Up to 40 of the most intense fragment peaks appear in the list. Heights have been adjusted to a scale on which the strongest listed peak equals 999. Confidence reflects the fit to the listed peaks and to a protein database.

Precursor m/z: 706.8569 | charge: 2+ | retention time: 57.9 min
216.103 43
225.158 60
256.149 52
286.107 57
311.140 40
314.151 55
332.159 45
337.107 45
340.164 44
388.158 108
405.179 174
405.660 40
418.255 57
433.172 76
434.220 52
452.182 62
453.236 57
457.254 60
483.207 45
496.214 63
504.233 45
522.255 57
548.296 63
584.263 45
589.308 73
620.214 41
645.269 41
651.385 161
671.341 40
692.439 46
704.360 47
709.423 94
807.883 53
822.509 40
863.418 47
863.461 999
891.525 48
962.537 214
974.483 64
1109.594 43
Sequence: SDTFVPDLSLYR [highly likely]
Calculated mass: 1411.6983 Da
Precursor mass error: +0.6 ppm
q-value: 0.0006
Stretches of unproven order: S1-T3, P6-D7, L8-R12
Fragment matches: 651.385 = y5+ | 863.461 = y7+ | 962.537 = y8+ | 1109.594 = y9+ | 286.107 = b3-H2O+ | 433.172 = b4-H2O+

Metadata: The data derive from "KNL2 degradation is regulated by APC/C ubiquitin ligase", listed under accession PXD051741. Sample: Arabidopsis thaliana. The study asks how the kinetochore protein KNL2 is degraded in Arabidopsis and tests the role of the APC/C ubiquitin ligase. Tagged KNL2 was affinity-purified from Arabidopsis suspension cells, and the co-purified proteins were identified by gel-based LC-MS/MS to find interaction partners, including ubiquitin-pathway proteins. Sample conditions: extract: IgG bead affinity purification, in-gel tryptic digest. Cleaved with trypsin. Mass spectrometer used: maXis.